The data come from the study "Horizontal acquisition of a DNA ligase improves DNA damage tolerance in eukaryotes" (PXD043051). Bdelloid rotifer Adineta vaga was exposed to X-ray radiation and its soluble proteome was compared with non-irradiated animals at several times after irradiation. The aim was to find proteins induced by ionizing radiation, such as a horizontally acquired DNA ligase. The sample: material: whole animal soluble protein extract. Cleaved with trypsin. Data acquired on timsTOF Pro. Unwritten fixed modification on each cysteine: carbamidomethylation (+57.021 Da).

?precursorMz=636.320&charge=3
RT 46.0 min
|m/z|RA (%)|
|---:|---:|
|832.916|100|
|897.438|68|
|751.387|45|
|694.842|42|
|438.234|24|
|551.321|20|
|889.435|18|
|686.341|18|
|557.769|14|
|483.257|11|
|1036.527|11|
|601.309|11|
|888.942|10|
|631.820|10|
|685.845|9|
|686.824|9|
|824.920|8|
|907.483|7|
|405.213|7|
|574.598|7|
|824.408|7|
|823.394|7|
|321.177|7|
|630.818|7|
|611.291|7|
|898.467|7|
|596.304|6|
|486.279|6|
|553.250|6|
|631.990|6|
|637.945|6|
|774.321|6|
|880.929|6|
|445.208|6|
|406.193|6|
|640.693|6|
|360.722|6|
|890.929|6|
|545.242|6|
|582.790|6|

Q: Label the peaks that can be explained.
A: 438.234 = y3 | 551.321 = y4 | 907.483 = y7 | 1036.527 = y8 | 630.818 = y10++ | 694.842 = y11++ | 751.387 = y12++ | 832.916 = y13++ | 897.438 = y14++ | 406.193 = b3 | 557.769 = b9++ | 880.929 = b14++ | 685.845 = y11-H2O++ | 686.341 = y11-NH3++ | 824.408 = y13-NH3++ | 888.942 = y14-NH3++ | 405.213 = int YLQ

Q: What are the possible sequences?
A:
  IEYLQSHENIEIYQK (almost certain, 99%)

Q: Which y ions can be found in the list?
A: y3, y4, y7, y8, y10, y11, y12, y13 and y14.

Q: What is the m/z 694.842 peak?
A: That's y11++ at m/z 694.842, in other words the last 11 residues (QSHENIEIYQK), charge 2+.

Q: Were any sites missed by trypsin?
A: None.